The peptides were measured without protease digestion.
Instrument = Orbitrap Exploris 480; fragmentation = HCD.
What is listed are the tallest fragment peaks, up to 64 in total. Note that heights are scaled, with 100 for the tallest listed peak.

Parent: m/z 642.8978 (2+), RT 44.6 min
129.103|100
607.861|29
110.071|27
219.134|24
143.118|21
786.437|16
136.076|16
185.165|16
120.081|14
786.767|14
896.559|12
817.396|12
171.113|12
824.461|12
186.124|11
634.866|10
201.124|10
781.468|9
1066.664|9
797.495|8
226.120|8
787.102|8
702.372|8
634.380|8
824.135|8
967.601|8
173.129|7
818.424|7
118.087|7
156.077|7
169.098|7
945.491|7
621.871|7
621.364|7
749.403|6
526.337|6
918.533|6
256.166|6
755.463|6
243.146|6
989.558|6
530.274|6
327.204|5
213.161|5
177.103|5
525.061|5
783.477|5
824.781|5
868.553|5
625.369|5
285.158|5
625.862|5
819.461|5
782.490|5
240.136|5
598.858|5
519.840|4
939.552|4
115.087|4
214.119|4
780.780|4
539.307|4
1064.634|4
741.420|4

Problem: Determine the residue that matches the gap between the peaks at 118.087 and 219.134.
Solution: The spacing comes out at 101.047. That corresponds to threonine (T), residue mass 101.048.

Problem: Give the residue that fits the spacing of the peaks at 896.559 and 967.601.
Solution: Difference 71.042, in line with alanine (A) (residue mass 71.037).

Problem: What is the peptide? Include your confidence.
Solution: AVNKIKEIAVTV, probability 0.99

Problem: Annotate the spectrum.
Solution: y1 (118.087); a2 (143.118); b2 (171.113); y2-H2O (201.124); y2 (219.134); b3 (285.158); b5 (526.337); b7 (783.477); b8 (896.559); b9 (967.601); b10 (1066.664)

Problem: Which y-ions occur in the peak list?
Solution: y1 and y2.

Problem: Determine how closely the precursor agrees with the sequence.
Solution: The m/z should be 642.8979 in theory, so the error is -0.2 ppm.

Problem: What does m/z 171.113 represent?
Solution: m/z 171.113 is b2: the first 2 residues (AV), charge 1+.

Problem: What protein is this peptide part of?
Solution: T-complex protein 1 subunit eta (CCT7, Q99832, Homo sapiens), residues 132 to 143.